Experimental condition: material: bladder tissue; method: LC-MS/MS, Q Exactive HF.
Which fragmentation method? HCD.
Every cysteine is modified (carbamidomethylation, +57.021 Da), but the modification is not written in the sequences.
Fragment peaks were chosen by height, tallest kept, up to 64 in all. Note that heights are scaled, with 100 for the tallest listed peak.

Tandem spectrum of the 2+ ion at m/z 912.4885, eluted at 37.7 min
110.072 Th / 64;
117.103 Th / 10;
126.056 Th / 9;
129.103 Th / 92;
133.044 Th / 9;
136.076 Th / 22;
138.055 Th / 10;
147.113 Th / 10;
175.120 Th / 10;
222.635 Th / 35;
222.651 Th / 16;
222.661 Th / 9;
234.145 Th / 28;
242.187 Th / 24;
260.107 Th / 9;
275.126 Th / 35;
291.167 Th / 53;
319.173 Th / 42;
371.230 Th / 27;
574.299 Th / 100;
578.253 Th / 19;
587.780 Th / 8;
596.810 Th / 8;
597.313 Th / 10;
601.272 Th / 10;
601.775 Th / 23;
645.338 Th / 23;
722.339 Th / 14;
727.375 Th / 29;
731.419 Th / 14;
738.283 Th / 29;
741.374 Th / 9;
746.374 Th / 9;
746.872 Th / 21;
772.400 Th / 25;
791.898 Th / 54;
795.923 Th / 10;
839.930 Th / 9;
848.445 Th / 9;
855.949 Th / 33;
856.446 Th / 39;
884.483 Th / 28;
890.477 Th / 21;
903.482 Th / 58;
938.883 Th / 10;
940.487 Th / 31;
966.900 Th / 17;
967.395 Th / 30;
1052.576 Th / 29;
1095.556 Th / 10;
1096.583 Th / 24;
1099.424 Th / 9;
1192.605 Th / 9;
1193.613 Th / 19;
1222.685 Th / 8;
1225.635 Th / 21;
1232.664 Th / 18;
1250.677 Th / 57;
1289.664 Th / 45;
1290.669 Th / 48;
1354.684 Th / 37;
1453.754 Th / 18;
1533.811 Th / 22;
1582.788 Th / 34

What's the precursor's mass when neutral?
From (m/z − 1.00728) × 2 we get 1822.962 Da.

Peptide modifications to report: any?
No, nothing to report.

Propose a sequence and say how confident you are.
IKEVEERPAPTPWGSK (confidence 99%)

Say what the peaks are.
y1 at 147.113, y2 at 234.145, y3 at 291.167, y5 at 574.299, y7 at 772.400, y9 at 940.487, y10 at 1096.583, y11 at 1225.635, y12 at 1354.684, y13 at 1453.754, y13++ at 727.375, y14 at 1582.788, y14++ at 791.898, y15++ at 855.949, b2 at 242.187, b3 at 371.230, b7 at 884.483, b9 at 1052.576, b11 at 1250.677, b13 at 1533.811, b14++ at 795.923, y1-H2O at 129.103, b11-H2O at 1232.664, a11 at 1222.685, parent-H2O++ at 903.482, y15++ iso1 at 856.446

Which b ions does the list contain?
b2, b3, b7, b9, b11, b13 and b14.